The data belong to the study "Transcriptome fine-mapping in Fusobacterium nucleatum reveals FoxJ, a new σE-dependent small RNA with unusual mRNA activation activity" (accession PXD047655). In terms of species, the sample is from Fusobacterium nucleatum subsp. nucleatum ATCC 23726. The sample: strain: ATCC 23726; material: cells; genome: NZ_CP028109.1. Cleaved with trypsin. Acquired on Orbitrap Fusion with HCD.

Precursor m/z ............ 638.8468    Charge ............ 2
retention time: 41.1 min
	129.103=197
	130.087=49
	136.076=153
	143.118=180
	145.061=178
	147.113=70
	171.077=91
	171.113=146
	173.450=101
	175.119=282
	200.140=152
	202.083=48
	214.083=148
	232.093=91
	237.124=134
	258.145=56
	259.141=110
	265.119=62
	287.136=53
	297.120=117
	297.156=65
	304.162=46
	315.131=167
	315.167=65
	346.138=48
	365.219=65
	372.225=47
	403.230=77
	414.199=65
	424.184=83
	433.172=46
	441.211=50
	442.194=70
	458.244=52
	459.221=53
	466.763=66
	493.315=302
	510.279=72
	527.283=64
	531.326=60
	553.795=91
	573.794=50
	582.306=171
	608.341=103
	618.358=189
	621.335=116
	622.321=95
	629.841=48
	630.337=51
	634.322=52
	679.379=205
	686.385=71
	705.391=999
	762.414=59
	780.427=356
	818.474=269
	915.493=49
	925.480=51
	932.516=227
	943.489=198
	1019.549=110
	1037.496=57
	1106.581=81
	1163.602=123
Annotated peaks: y1 +R (175.119) | y2 +E (304.162) | y3 +V (403.230) | y4 +K (531.326) | y5 +S (618.358) | y6 +S (705.391) | y7 +I (818.474) | y8 +N (932.516) | y8(2+) (466.763) | y9 +S (1019.549) | y9(2+) (510.279) | y10 +S (1106.581) | y10(2+) (553.795) | y11 +G (1163.602) | y11(2+) (582.306) | b2 +LG (171.113) | b3 +S (258.145) | b5 +SN (459.221) | y2-NH3 (287.136) | y8-NH3 (915.493) | y11-NH3(2+) (573.794) | b5-H2O (441.211) | b5-NH3 (442.194) | a2 (143.118) | prec-H2O(2+) (629.841) | prec-NH3(2+) (630.337) | internal-GS (145.061) | internal-SN (202.083) | internal-GSS-H2O (214.083) | internal-GSS (232.093) | internal-SNI-H2O (297.156) | internal-SNI (315.167) | internal-GSSN (346.138)
Plausible peptides:
1. LGSSNISSKVER | likely
Measured neutral mass: 1275.679 Da